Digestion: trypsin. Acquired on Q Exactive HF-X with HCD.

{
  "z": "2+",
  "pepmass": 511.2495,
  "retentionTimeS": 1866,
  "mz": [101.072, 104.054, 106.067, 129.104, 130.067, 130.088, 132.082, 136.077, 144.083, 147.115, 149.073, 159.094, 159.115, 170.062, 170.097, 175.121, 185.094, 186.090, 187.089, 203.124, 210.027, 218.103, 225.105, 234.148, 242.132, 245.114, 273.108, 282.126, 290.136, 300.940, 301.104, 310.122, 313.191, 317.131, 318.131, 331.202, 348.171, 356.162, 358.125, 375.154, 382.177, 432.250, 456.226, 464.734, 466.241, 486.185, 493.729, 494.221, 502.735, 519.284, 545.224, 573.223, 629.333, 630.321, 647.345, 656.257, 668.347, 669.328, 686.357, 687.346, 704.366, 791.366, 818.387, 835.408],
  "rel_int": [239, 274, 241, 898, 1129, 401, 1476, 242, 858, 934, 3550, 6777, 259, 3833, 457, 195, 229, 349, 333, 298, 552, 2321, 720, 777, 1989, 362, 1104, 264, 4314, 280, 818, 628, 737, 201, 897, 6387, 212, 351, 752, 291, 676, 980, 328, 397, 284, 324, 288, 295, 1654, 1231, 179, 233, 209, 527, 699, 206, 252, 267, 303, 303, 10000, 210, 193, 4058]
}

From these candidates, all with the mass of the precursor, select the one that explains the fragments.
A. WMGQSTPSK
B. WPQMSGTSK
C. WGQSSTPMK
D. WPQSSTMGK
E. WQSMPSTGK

The peptide is WMGQSTPSK (A). Ion matches (b and y): 10 for A, 3 for B, 2 for C, 2 for D and 2 for E.

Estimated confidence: 99%
Marked peaks: {"101.072": "Imm-Q", "104.054": "Imm-M", "129.104": "y1-18", "130.088": "y1-17", "147.115": "y1", "159.094": "Imm-W", "185.094": "int(PS)", "186.090": "int(GQ)", "234.148": "y2", "290.136": "a2", "313.191": "y3-18", "317.131": "int(MGQ)", "318.131": "b2", "331.202": "y3", "375.154": "b3", "432.250": "y4", "486.185": "b4-17", "502.735": "precursor-17^2", "519.284": "y5", "573.223": "b5-17", "629.333": "y6-18", "630.321": "y6-17", "647.345": "y6", "686.357": "y7-18", "687.346": "y7-17", "704.366": "y7", "818.387": "y8-17", "835.408": "y8"}